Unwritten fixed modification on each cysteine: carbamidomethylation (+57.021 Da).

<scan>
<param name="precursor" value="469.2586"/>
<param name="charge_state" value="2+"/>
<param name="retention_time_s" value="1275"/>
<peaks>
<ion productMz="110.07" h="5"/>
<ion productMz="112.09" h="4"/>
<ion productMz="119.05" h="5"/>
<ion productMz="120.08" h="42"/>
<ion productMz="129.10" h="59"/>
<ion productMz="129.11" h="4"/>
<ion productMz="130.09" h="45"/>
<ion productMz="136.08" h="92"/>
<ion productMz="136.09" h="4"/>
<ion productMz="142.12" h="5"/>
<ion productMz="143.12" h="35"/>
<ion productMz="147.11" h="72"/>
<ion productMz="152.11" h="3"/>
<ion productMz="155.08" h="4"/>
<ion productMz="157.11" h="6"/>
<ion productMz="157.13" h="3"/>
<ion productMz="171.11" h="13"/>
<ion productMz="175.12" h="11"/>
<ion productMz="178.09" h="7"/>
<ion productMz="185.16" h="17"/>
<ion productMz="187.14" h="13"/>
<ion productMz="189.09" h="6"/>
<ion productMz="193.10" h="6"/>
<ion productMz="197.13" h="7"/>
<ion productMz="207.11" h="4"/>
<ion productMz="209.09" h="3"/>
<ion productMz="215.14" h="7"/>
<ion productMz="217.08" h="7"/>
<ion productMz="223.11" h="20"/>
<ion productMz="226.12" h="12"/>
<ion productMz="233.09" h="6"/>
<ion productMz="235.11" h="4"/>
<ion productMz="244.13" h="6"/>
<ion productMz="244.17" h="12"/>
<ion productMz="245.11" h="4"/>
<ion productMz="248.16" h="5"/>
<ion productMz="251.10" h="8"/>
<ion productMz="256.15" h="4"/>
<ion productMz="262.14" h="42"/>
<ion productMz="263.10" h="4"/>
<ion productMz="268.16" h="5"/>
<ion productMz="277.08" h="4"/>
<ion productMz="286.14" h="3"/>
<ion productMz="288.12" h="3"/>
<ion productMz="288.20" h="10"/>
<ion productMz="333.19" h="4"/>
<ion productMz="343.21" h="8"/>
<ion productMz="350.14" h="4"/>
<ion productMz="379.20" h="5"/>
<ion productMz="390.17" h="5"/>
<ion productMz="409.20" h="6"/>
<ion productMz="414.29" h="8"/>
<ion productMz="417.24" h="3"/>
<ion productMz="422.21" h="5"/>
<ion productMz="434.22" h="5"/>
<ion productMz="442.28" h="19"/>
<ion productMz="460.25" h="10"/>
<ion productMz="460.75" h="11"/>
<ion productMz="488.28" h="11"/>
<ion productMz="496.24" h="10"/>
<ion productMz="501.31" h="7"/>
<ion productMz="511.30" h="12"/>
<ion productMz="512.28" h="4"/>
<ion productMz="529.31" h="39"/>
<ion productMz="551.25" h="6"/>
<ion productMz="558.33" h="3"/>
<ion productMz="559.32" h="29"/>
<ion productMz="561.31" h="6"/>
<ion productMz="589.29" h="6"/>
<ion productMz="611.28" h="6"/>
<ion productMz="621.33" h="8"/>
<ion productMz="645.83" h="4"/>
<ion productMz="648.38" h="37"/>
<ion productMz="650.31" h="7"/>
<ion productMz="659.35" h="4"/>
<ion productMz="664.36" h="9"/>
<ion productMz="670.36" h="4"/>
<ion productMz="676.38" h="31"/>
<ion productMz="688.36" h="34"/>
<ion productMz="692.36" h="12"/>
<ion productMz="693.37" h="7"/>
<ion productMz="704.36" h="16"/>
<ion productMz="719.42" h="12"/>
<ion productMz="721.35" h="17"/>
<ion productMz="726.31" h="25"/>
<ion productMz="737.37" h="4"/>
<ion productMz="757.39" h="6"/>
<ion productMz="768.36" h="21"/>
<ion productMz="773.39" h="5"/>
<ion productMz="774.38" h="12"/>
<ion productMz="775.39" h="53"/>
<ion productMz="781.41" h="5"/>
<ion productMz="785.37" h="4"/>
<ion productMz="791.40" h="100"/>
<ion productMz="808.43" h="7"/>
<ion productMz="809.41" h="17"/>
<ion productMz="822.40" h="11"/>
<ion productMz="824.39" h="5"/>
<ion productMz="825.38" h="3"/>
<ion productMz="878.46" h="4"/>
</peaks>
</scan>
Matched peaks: immonium R-17 = 112.09; immonium F = 120.08; y1-18 = 129.10; a1 = 129.11; y1-17 = 130.09; y1 = 147.11; y2-18 = 244.13; y2-17 = 245.11; b5-18^2 = 256.15; y2 = 262.14; b3 = 343.21; int(SFD) = 350.14; y3 = 409.20; b4 = 442.28; p-18^2 = 460.25; p-17^2 = 460.75; y4 = 496.24; a5 = 501.31; b5-18 = 511.30; b5-17 = 512.28; b5 = 529.31; a6 = 648.38; b6-17 = 659.35; b6 = 676.38; b7-18 = 773.39; b7-17 = 774.38; y7 = 781.41; b7 = 791.40
Assignment: RSVVSFDK (99%)
Modifications: none
Molecular formula: C41H68N12O13
Calculated mass: 936.5029 Da
Precursor error: -0.2 ppm
Cleavages seen: 6 of 7
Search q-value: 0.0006
Probable second peptide in the scan: LVDYDSAR, charge 2, m/z 469.73; its peaks: y1 = 175.12; y3 = 333.19; y5 = 611.28; y6 = 726.31; y7 = 825.38

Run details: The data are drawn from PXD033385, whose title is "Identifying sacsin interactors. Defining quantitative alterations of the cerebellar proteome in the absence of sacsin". Species listed for the study: Homo sapiens and Mus musculus. Sample conditions: strain: C57BL/6; material: cerebellum; genotype: wild type; extract: whole tissue lysate (8 M urea); method: Orbitrap Exploris 480. Protease used: trypsin. Ion dissociation was performed by HCD.